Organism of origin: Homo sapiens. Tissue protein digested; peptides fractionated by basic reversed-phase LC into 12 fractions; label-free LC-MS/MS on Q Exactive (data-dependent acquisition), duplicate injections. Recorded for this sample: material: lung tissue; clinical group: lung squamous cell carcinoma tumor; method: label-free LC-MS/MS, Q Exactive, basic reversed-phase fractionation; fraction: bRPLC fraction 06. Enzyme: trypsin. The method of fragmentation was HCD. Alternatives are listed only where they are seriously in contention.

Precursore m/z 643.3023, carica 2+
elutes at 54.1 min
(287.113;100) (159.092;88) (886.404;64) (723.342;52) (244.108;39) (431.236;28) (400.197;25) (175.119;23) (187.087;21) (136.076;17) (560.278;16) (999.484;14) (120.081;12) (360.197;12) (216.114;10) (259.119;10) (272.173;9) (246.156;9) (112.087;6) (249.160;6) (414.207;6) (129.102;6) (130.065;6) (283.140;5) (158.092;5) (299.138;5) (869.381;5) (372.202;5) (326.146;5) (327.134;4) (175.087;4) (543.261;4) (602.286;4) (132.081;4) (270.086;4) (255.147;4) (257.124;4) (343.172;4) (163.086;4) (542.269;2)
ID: (carb)-GWLYYEAGQR - confident, 99%
PTMs: carbamylation on the N-terminus | Monoisotopic mass: 1284.5887 Da | Precursor mass error: +1.0 ppm | Backbone bonds with an ion: 7 of 9 | From protein: Plectin (PLEC, Q15149) | Taxon: Homo sapiens | Neutral mass: 1284.590 Da | Order not shown by the fragments: G1-W2, G8-Q9
Ions assigned: 287.113 b2+, 159.092 imm(W), 886.404 y7+, 723.342 y6+, 431.236 y4+, 400.197 b3+, 175.119 y1+, 136.076 imm(Y), 560.278 y5+, 999.484 y8+, 360.197 y3+, 259.119 a2+, 112.087 imm(R-NH3), 414.207 y4-NH3+, 158.092 y1-NH3+, 299.138 YY-CO internal, 869.381 y7-NH3+, 372.202 a3+, 327.134 YY internal, 257.124 AGQ internal, 343.172 y3-NH3+, 542.269 y5-H2O+